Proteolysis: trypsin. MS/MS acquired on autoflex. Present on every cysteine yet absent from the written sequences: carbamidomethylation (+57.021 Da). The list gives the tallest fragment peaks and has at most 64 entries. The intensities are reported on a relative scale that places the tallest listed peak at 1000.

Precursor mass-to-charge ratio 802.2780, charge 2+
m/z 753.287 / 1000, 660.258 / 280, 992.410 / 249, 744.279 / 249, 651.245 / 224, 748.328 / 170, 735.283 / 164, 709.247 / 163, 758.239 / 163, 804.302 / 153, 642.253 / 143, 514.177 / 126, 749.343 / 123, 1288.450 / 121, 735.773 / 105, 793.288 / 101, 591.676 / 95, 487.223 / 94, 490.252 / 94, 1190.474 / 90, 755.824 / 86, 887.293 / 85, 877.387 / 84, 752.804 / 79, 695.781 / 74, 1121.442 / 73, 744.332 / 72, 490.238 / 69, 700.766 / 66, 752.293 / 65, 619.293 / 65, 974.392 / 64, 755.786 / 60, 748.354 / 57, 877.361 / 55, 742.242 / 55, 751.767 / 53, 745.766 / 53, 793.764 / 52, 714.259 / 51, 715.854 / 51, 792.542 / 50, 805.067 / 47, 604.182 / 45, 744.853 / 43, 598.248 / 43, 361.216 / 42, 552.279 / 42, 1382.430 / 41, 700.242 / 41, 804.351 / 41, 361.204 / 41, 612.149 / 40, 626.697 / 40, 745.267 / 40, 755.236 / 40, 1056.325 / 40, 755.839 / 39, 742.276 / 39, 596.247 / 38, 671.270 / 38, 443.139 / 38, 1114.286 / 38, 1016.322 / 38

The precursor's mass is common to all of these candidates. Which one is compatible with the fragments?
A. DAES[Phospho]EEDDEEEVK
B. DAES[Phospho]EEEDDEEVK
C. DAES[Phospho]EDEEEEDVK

C, that is, DAES[Phospho]EDEEEEDVK.

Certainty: confident, 99%
Peak assignments:
y3: 361.204
y4: 490.252
y5: 619.293
y6: 748.328
y7: 877.387
y8: 992.410
y9: 1121.442
y10: 1288.450
y11(2+): 709.247
b5: 612.149
y8-H2O: 974.392
y10-H3PO4: 1190.474
y11-H3PO4(2+): 660.258
y11-H2O(2+): 700.242
y12-H3PO4(2+): 695.781
y12-H2O(2+): 735.773
b5-H3PO4: 514.177
b7-H3PO4: 758.239
b8-H3PO4: 887.293
b9-H3PO4: 1016.322
precursor-H3PO4(2+): 753.287
precursor-H2O(2+): 793.288
precursor-NH3(2+): 793.764